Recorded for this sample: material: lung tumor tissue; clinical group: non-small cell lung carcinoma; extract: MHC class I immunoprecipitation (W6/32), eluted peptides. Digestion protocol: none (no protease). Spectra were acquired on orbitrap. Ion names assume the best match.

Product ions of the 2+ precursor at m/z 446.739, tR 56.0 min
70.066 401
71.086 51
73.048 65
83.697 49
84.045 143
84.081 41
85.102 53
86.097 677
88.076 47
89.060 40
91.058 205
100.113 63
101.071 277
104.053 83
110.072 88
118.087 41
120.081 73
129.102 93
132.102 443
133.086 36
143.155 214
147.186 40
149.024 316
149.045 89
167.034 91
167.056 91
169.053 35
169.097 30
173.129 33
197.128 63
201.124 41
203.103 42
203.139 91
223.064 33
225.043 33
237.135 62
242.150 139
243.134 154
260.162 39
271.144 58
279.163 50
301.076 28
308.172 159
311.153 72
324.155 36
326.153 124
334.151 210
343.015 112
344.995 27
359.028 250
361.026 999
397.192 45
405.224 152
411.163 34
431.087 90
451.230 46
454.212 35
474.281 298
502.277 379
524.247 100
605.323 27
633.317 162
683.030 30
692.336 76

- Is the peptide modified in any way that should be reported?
  No, none to report.

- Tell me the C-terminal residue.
  Leucine or isoleucine [L/I].

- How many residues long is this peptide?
  8 residues long.

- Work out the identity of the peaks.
  70.066 is imm(P), 84.045 is imm(Q-NH3), 86.097 is imm(L/I), 101.071 is imm(Q), 104.053 is imm(M), 110.072 is imm(H), 132.102 is y1, 237.135 is b2, 242.150 is y2-H2O, 243.134 is y2-NH3, 260.162 is y2, 308.172 is b3, 326.153 is int PPM, 397.192 is int APPM, 405.224 is b4, 454.212 is int PPMQ, 474.281 is a5, 502.277 is b5, 605.323 is a6, 633.317 is b6

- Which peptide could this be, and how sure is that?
  VHAPPMQL
ID confidence: 0.99